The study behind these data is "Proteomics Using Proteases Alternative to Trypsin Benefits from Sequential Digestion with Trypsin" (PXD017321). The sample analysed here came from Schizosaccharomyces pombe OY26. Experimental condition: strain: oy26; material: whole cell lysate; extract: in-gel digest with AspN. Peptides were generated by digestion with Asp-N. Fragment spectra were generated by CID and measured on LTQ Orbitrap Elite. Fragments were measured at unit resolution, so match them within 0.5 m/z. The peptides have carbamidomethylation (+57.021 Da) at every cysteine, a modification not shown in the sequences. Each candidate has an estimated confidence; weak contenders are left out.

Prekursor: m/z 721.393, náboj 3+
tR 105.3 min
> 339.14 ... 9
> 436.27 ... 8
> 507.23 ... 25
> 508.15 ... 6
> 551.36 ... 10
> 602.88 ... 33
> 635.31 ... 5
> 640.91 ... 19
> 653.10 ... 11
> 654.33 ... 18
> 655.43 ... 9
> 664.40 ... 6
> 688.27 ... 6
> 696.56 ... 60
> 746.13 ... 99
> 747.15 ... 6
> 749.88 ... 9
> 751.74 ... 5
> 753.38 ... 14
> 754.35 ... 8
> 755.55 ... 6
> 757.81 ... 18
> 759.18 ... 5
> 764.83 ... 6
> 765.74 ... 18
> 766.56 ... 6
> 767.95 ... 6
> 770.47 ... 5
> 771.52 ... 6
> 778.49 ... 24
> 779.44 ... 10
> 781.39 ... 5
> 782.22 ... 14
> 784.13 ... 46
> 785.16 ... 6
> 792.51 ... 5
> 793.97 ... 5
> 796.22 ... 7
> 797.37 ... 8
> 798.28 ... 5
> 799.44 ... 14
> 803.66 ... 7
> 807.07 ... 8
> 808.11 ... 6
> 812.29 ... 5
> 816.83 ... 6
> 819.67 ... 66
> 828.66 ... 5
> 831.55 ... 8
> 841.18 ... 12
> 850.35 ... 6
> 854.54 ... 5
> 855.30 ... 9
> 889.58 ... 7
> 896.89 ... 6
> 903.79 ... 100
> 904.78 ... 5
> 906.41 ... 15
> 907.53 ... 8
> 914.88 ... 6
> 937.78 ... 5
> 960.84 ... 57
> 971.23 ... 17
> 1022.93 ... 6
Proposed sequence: EINPAFVSRLEQGGISFIGK [high]
Formula: C98H156N26O29
Bond coverage: 11 of 19
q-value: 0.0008
Protein: CTP synthase (ura7, O42644)
Peptide ends: one end was not made by the enzyme
Order taken from the database: E1-I2, R9-E11, S16-K20
Fragment assignments: 903.79 [y17++] | 746.13 [y14++] | 819.67 [y15++] | 696.56 [y13++] | 960.84 [y18++] | 602.88 [y17+++] | 507.23 [b5-H2O+] | 778.49 [y8+] | 640.91 [y18+++] | 654.33 [b6-H2O+] | 971.23 [b18-H2O++] | 906.41 [y9+] | 753.38 [b7-H2O+] | 841.18 [b16-H2O++] | 653.10 [y12++] | 779.44 [y8+ iso1] | 551.36 [y5+] | 855.30 [y16++] | 339.14 [b3-H2O+] | 655.43 [b6-H2O+ iso1] | 749.88 [b14++] | 907.53 [y9+ iso1] | 436.27 [b4-H2O+] | 664.40 [y6+] | 508.15 [b5-H2O+ iso1] | 771.52 [b7+]